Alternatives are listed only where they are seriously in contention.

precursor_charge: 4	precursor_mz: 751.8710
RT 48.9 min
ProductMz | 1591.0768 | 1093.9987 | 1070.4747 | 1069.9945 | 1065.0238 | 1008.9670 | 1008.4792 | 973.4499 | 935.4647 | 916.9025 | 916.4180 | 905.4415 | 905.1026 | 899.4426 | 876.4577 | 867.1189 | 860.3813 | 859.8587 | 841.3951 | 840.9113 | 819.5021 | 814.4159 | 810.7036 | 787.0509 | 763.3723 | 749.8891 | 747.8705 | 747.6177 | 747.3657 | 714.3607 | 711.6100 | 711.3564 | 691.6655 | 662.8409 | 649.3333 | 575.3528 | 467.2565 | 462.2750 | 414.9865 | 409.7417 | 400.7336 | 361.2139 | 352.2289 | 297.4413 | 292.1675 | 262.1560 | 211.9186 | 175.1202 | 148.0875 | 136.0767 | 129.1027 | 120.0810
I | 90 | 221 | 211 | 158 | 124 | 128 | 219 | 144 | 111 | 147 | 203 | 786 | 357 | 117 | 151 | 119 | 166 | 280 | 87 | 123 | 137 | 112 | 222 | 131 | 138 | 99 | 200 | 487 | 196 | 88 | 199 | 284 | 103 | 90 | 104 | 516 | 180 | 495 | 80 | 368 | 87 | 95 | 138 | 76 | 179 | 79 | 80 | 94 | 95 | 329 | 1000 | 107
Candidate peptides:
  YKDLQDIIAILGMDELSDDDKLTVSR with a calcium ion in place of two protons (+37.947 Da) (unlocalised) (90%)
Measured neutral mass: 3003.455 Da
Ions assigned: 175.12 [y1], 262.16 [y2], 361.21 [y3], 462.28 [y4], 575.35 [y5], 352.23 [y6++], 409.74 [y7++], 467.26 [y8++], 859.86 [y15++], 916.42 [y16++], 1008.48 [y18++], 1065.02 [y19++], 905.10 [y24+++], 292.17 [b2], 763.37 [b6], 876.46 [b7], 935.46 [b16++], 1094.00 [b19++], 810.70 [b21+++], 400.73 [y7-H2O++], 747.37 [precursor-H2O++++], 747.62 [precursor-NH3++++], 136.08 [imm(Y)], 747.87 [precursor-NH3++++ M+1], 905.44 [y24+++ M+1]

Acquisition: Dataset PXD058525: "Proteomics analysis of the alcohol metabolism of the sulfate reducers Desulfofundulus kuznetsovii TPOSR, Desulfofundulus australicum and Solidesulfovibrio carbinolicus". Proteins were subjected to digestion with trypsin. Instrument: Orbitrap Exploris 480 (fragmentation by HCD).